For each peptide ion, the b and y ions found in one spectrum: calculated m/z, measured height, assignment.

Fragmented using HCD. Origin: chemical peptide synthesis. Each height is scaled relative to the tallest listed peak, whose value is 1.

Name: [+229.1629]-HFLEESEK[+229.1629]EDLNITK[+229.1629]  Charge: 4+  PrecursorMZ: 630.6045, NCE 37
184.118  0.010 <b1++>; 239.165  0.020 <y2++>; 257.652  0.120 <b2++>; 314.194  0.110 <b3++>; 367.229  0.390 <b1>; 376.276  0.450 <y1>
378.716  0.250 <b4++>; 443.237  0.140 <b5++>; 477.323  1.000 <y2>; 486.753  0.040 <b6++>; 486.938  0.040 <b8+++>; 514.298  0.400 <b2>
529.952  0.010 <b9+++>; 551.274  0.010 <b7++>; 568.294  0.040 <b10+++>; 590.407  0.180 <y3>; 627.382  0.150 <b3>; 704.450  0.110 <y4>
709.935  0.020 <y8++>; 729.903  0.040 <b8++>; 756.424  0.100 <b4>; 774.456  0.010 <y9++>; 794.425  0.030 <b9++>; 817.534  0.020 <y5>
817.972  0.030 <y10++>; 851.938  0.190 <b10++>; 882.493  0.010 <y11++>; 885.467  0.040 <b5>; 908.480  0.030 <b11++>; 965.502  0.090 <b12++>

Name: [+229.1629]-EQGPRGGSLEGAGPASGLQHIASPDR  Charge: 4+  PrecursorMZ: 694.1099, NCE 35
175.119  0.400 <y1>; 359.213  0.067 <b1>; 387.199  0.100 <y3>; 398.209  0.233 <y7++>; 474.231  0.200 <y4>; 487.271  0.067 <b2>
545.268  0.700 <y5>; 556.307  0.100 <b9++>; 620.828  0.200 <b10++>; 641.346  0.067 <b4>; 649.339  0.233 <b11++>; 658.352  0.600 <y6>
684.857  0.333 <b12++>; 703.363  0.067 <y14++>; 706.029  0.167 <b20+++>; 713.368  1.000 <b13++>; 743.724  0.100 <b21+++>; 744.049  0.100 <y23+++>
761.894  0.067 <b14++>; 767.392  0.100 <y16++>; 795.411  0.467 <y7>; 796.414  0.200 <b23+++>; 797.413  0.300 <b15++>; 840.929  0.167 <b16++>
869.440  0.600 <b17++>; 923.469  0.167 <y8>; 925.982  0.367 <b18++>; 990.011  0.567 <b19++>; 1093.575  0.100 <y10>; 1180.607  0.133 <y11>

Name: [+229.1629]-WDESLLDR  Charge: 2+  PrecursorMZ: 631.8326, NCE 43
175.119  1.000 <y1>; 290.146  0.070 <y2>; 403.230  0.050 <y3>; 416.250  0.120 <b1>; 516.314  0.040 <y4>; 531.276  0.300 <b2>
603.346  0.160 <y5>; 660.319  0.230 <b3>; 732.389  0.320 <y6>; 747.351  0.380 <b4>; 847.416  0.110 <y7>; 860.435  0.150 <b5>
1088.546  0.120 <b7>

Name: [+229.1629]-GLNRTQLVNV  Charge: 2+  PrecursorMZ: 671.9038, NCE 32
118.086  0.020 <y1>; 232.129  0.330 <y2>; 287.192  0.070 <b1>; 331.198  0.050 <y3>; 386.237  0.080 <b5++>; 400.276  0.050 <b2>
444.282  0.020 <y4>; 450.267  0.180 <b6++>; 506.809  0.410 <b7++>; 514.319  0.050 <b3>; 556.343  0.970 <b8++>; 613.364  1.000 <b9++>
670.420  0.040 <b4>; 771.467  0.020 <b5>; 829.489  0.010 <y7>; 899.526  0.030 <b6>; 943.532  0.040 <y8>; 1012.610  0.050 <b7>
1056.616  0.020 <y9>; 1111.678  0.100 <b8>; 1225.721  0.010 <b9>

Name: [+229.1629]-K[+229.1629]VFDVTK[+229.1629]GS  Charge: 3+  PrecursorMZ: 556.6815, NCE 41
106.050  0.010 <y1>; 294.218  0.260 <b1++>; 343.752  0.130 <b2++>; 417.286  0.100 <b3++>; 474.800  1.000 <b4++>; 520.329  0.140 <y3>
524.334  0.080 <b5++>; 574.858  0.060 <b6++>; 587.428  0.110 <b1>; 621.377  0.180 <y4>; 686.497  0.040 <b2>; 720.445  0.220 <y5>
833.565  0.020 <b3>; 835.472  0.080 <y6>; 948.592  0.170 <b4>; 982.541  0.060 <y7>; 1047.660  0.030 <b5>; 1081.609  0.050 <y8>
1148.708  0.020 <b6>

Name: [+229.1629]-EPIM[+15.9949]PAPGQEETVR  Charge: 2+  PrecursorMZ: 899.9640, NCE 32
175.119  0.130 <y1>; 274.187  0.020 <y2>; 359.213  1.000 <b1>; 375.235  0.080 <y3>; 456.266  0.080 <b2>; 458.230  0.040 <y8++>
504.278  0.090 <y4>; 542.275  0.020 <y10++>; 569.350  0.220 <b3>; 615.793  0.030 <y11++>; 633.320  0.020 <y5>; 716.385  0.170 <b4>
720.861  0.110 <y13++>; 761.379  0.010 <y6>; 818.400  0.020 <y7>; 884.475  0.110 <b6>; 915.453  0.270 <y8>; 986.490  0.040 <y9>
1083.543  0.560 <y10>; 1230.578  0.050 <y11>; 1295.650  0.010 <b10>; 1424.693  0.010 <b11>; 1440.715  0.170 <y13>; 1624.809  0.010 <b13>

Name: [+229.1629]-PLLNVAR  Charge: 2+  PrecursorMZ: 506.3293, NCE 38
175.119  1.000 <y1>; 246.156  0.080 <y2>; 345.224  0.040 <y3>; 440.307  0.360 <b2>; 459.267  0.090 <y4>; 553.391  0.320 <b3>
572.352  0.110 <y5>; 667.434  0.740 <b4>; 685.436  0.090 <y6>; 766.502  0.280 <b5>; 837.540  0.200 <b6>